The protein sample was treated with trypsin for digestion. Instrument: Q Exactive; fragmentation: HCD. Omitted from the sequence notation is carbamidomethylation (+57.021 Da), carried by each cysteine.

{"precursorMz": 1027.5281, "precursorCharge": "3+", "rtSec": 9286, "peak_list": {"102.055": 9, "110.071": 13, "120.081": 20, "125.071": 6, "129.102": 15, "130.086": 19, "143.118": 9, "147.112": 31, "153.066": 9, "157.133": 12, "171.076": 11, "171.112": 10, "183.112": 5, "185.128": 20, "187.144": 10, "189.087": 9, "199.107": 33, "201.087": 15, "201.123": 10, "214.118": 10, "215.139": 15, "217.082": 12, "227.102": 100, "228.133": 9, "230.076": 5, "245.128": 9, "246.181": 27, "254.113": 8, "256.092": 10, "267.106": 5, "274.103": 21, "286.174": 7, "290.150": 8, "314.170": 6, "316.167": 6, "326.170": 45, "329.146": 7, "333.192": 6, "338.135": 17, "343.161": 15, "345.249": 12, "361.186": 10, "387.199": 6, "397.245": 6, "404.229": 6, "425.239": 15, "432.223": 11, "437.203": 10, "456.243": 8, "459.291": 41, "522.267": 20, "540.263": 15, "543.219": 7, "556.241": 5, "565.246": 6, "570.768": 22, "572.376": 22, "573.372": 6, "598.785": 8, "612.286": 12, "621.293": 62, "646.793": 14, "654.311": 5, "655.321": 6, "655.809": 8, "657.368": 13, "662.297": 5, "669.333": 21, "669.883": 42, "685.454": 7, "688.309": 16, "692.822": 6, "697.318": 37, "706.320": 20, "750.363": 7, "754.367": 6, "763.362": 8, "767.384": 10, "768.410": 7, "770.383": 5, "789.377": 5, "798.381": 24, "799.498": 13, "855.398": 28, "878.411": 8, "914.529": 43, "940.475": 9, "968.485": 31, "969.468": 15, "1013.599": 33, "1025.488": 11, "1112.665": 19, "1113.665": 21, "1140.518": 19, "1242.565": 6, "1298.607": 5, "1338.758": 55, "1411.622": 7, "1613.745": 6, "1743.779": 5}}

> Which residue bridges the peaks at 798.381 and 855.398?
The difference is 57.017, which corresponds to glycine (G), residue mass 57.021.

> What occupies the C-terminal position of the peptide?
K (lysine).

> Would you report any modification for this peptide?
None to report.

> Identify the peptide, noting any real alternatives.
LAAHEFEGLGDTSTLAEPEVVDNLINVVK [confident, 99%]

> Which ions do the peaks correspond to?
  147.112 y1
  246.181 y2
  345.249 y3
  459.291 y4
  572.376 y5
  685.454 y6
  799.498 y7
  914.529 y8
  1013.599 y9
  1112.665 y10
  1338.758 y12
  669.883 y12^2
  185.128 b2
  522.267 b5
  669.333 b6
  798.381 b7
  855.398 b8
  968.485 b9
  1140.518 b11
  570.768 b11^2
  621.293 b12^2
  129.102 y1-H2O
  130.086 y1-NH3
  326.170 b6-H2O^2
  612.286 b12-H2O^2
  655.809 b13-H2O^2
  706.320 b14-H2O^2
  157.133 a2
  770.383 a7
  143.118 internal GL-CO
  171.076 internal TS-H2O
  171.112 internal GL
  187.144 internal TL-CO
  189.087 internal TS
  199.107 internal EP-CO
  201.087 internal AE
  214.118 internal NV
  215.139 internal TL
  217.082 internal DT
  227.102 internal EP
  228.133 internal NL
  230.076 internal DN
  256.092 internal GDT-H2O
  267.106 internal HE
  274.103 internal GDT
  286.174 internal TLA
  314.170 internal LAE
  329.146 internal VDN
  343.161 internal DNL
  425.239 internal PEVV
  456.243 internal DNLI
  540.263 internal PEVVD
  543.219 internal HEFE
  654.311 internal PEVVDN
  102.055 imm(E)
  110.071 imm(H)
  120.081 imm(F)
  1113.665 y10 M+1

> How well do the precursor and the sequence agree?
The calculated m/z equals 1027.5311; accordingly, the error equals -2.9 ppm.